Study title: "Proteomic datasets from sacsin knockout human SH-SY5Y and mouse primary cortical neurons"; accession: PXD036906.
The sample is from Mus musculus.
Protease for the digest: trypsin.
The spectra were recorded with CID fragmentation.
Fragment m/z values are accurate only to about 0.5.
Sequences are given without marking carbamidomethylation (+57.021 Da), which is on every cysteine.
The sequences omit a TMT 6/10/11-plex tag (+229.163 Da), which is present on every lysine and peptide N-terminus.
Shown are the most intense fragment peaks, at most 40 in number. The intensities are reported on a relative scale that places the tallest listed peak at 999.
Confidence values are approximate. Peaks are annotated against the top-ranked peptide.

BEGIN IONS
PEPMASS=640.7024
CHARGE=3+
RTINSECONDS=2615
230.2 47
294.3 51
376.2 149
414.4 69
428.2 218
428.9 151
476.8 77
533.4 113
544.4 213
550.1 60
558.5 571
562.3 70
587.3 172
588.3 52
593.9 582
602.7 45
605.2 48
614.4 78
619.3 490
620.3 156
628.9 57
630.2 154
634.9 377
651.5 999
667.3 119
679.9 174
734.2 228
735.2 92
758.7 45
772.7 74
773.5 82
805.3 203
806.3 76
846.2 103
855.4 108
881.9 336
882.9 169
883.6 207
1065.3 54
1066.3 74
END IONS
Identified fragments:
651.5	b8(2+)
593.9	b7(2+)
558.5	b6(2+)
619.3	y3
634.9	precursor-H2O(3+)
734.2	y4
428.2	b4(2+)
805.3	y5
679.9	b9(2+)
587.3	b1
620.3	y3+i
376.2	y1
667.3	y10(2+) or b2-NH3
533.4	y7(2+)
855.4	b4
735.2	y4+i
476.8	b5(2+)
806.3	y5+i
772.7	b10(2+)
562.3	y2
1065.3	y7
588.3	b1+i
294.3	b1(2+)
Peptide candidates:
  KPGNPYAN(+0.98)GWK (confidence 0.99)
Molecular formula: C81[13C]12H141N18[15N]3O22
Theoretical neutral mass: 1919.0874 Da
Precursor error: -1.0 ppm
Matched intensity: 73%
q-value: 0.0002
Protein: RNA binding protein fox-1 homolog 3 (Rbfox3, Q8BIF2)
Location: 182-192
Observed mass: 1919.085 Da
Residues whose order the peaks leave open: P2-N4